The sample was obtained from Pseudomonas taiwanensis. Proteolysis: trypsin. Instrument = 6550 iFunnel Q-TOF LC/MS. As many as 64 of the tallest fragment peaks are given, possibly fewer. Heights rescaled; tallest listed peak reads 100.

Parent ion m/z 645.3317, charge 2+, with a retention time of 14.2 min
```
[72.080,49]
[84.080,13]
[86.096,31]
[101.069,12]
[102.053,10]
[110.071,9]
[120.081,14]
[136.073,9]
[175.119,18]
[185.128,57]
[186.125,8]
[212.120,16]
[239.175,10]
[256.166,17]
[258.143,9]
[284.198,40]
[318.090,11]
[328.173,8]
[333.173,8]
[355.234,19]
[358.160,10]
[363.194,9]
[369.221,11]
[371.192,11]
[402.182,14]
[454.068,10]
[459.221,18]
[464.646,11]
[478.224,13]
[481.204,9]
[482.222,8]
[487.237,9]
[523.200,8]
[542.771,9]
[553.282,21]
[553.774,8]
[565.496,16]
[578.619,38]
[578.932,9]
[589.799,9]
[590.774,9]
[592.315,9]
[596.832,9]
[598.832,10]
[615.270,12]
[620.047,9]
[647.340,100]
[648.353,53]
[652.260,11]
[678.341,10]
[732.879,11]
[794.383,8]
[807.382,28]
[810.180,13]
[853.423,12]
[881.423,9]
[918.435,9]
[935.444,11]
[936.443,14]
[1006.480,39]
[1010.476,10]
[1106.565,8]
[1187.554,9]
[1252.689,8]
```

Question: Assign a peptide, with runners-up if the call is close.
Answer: LAVAQESLDTSR
Posterior probability: 99%
Next best: none

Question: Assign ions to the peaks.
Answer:
185.128 b2
72.080 Imm-V
284.198 b3
1006.480 y9
86.096 Imm-L/I
807.382 y7
553.282 y10²⁺
355.234 b4
459.221 y8-H2O²⁺
175.119 y1
478.224 y4
935.444 y8
678.341 y6
363.194 y3